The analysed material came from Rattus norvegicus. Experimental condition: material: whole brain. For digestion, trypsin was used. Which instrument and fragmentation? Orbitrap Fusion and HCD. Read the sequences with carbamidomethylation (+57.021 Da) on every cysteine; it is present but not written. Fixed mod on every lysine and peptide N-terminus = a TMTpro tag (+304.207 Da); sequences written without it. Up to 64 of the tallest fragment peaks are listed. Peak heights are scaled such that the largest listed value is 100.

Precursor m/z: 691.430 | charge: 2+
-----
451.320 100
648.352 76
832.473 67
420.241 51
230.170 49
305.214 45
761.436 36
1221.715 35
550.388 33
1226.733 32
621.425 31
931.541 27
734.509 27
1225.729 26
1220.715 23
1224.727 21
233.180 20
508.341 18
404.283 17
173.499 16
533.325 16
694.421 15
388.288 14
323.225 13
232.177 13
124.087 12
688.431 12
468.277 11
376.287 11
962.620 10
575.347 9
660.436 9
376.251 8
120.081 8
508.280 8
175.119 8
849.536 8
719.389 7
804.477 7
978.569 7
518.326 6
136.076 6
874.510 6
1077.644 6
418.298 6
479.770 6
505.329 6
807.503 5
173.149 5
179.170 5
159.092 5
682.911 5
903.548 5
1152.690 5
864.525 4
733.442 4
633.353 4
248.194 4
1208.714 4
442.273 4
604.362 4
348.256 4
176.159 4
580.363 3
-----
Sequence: DLDLAVK 95%
Intensity explained: 52%
Bonds covered: 6 of 6
Source protein: Tetratricopeptide repeat protein 38 (Ttc38, D4ACL2)
Protein positions: 131-137
Observed mass: 1380.845 Da
Residues whose order the peaks leave open: none
Peak labels:
whole tag 305.214
b1 420.241
y1 451.320
a2 505.329
b2 533.325
y2 550.388
y3 621.425
b3 648.352
prec-NH3++ 682.911
a4 733.442
y4 734.509
b4 761.436
a5 804.477
b5 832.473
y5 849.536
a6 903.548
b6 931.541
y6 962.620